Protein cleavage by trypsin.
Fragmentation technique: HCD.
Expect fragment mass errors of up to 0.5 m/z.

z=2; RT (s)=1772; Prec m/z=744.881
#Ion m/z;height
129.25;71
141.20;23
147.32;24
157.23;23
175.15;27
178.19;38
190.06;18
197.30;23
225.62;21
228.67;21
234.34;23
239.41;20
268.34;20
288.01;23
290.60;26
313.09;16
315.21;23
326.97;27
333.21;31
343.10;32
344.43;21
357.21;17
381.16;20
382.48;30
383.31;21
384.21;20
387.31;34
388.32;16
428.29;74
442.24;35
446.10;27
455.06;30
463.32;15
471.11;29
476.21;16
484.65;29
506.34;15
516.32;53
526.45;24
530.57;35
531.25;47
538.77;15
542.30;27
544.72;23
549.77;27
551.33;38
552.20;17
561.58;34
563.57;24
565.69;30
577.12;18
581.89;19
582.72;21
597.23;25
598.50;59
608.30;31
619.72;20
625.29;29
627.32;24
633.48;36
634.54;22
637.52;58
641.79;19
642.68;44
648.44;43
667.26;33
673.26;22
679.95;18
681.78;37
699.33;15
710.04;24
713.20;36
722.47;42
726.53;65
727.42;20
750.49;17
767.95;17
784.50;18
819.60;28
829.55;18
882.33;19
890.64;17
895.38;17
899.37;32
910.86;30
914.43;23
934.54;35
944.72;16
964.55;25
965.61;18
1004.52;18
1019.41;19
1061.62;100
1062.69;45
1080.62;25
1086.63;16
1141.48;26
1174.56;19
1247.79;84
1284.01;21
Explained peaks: y1 +K 147.32, y2 +S 234.34, y10 964.55, y11 +P 1061.62, y11(2+) 531.25, y13 +DA 1247.79, b3 +LKD 357.21, b4 +A 428.29, y1-H2O 129.25, b8-H2O 722.47, y10 isotope 965.61, y11 isotope 1062.69
Candidate sequences:
1) LKDAPAGSDTALDSK	99%
Modified residues: none
Formula: C62H105N17O25
Cleavages seen: 6 of 14
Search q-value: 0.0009
Species: Deinococcus radiodurans
Precursor neutral mass: 1487.747 Da
Residues whose order the peaks leave open: L1-K2, A6-D13